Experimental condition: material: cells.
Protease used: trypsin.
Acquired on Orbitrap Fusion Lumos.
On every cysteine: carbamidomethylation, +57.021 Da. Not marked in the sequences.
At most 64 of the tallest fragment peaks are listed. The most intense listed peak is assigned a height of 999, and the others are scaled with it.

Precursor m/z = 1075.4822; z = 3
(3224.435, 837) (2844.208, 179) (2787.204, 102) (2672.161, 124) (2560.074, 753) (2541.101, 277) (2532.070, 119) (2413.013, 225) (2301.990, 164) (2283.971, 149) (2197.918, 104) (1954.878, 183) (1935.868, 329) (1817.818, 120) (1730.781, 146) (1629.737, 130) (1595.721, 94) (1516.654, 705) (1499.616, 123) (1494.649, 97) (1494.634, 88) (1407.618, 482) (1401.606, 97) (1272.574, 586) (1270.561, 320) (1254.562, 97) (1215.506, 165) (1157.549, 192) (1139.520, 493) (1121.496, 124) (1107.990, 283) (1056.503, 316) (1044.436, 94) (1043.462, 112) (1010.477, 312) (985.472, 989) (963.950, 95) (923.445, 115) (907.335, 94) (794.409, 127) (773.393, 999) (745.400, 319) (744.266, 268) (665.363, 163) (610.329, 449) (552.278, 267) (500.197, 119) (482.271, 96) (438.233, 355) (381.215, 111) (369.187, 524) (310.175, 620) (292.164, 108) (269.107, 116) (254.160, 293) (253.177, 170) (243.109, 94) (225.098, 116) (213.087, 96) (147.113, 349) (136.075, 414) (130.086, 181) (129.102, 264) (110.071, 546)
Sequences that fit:
- RPDIQYPDATDEDITSHMESEELNGAYK	0.99
Modifications: none
Molecular formula: C136H206N36O53S
Calculated monoisotopic mass: 3223.4252 Da
Matched intensity: 88%
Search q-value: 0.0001
Precursor neutral mass: 3223.425 Da
Fragment matches: 110.071 = immonium H | 129.102 = y1-H2O+ | 130.086 = y1-NH3+ | 136.075 = immonium Y | 147.113 = y1+ | 213.087 = int PD | 225.098 = int SH | 243.109 = int NGA | 254.160 = b2+ | 269.107 = int HM | 292.164 = y2-H2O+ | 310.175 = y2+ | 369.187 = b3+ | 381.215 = y3+ | 438.233 = y4+ | 482.271 = b4+ | 500.197 = int PDATD | 552.278 = y5+ | 610.329 = b5+ | 665.363 = y6+ | 745.400 = a6+ | 773.393 = b6+ | 794.409 = y7+ | 923.445 = y8+ | 985.472 = b8+ | 1010.477 = y9+ | 1043.462 = b18++ | 1056.503 = b9+ | 1107.990 = b19++ | 1139.520 = y10+ | 1157.549 = b10+ | 1254.562 = b11-H2O+ | 1270.561 = y11+ | 1272.574 = b11+ | 1407.618 = y12+ | 1494.649 = y13+ | 1499.616 = b13-NH3+ | 1516.654 = b13+ | 1629.737 = b14+ | 1730.781 = b15+ | 1817.818 = b16+ | 1954.878 = b17+ | 2197.918 = b19-NH3+ | 2283.971 = b20-H2O+ | 2301.990 = b20+ | 2413.013 = b21-H2O+ | 2532.070 = a22+ | 2560.074 = b22+ | 2787.204 = b24+ | 2844.208 = b25+ | 3224.435 = prec+